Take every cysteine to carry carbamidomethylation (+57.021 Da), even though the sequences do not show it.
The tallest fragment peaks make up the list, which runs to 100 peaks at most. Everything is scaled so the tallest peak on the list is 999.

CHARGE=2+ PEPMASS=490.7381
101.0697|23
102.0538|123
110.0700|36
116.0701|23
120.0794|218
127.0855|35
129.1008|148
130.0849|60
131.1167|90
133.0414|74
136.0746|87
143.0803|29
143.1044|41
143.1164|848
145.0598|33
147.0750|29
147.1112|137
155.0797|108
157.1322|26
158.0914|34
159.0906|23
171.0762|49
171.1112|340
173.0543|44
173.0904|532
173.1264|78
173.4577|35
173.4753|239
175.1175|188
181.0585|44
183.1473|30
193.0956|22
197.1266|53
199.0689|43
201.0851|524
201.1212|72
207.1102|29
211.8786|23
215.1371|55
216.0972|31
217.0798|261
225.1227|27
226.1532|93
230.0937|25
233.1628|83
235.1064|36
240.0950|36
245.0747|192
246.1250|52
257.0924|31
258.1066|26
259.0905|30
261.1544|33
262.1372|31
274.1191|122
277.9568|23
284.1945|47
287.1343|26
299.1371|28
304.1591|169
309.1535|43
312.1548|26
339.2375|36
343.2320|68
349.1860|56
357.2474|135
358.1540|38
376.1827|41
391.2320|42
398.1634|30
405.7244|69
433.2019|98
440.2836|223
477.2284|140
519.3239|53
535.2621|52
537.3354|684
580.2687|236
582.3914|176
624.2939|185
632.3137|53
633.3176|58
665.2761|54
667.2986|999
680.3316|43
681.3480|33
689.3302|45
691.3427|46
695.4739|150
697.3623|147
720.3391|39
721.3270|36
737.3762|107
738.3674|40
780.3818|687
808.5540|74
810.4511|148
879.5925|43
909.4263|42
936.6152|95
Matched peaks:
immonium E: 102.0538
immonium F: 120.0794
y1-NH3: 158.0914
a2: 173.0904
y1: 175.1175
b2: 201.0851
y2-NH3: 287.1343
y2: 304.1591
y3: 433.2019
internal EISF: 477.2284
y4: 580.2687
y5: 667.2986
y6: 780.3818
y7: 909.4263
Match: AEISFEER - 0.99
Precursor mass error: +0.6 ppm
Intensity explained: 35%
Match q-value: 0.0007
Source protein: Filamin-B (H4Q32_023159, A0ABQ8M7X5)
Order not fixed by the main ion series: none
Probably mixed in: AVLCPPPVK/2 at m/z 490.78, with y1 147.1112, b2 171.1112, b3 284.1945, y3 343.2320, y4 440.2836, y5 537.3354, y6 697.3623, y7 810.4511

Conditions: The sample comes from Labeo rohita. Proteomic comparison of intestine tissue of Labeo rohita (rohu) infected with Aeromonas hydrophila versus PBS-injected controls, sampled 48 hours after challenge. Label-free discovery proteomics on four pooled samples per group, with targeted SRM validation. SDS lysis, FASP trypsin digestion, C18 tip cleanup; 1 ug peptides on Easy-nLC 1200 with Orbitrap Fusion, 120 min gradient, DDA, label-free quantification. Sample details: material: intestine tissue; treatment: vehicle (PBS injection); time: 48 hours post infection. The peptides result from digestion with trypsin. Note that the data were acquired on Orbitrap Fusion with HCD fragmentation.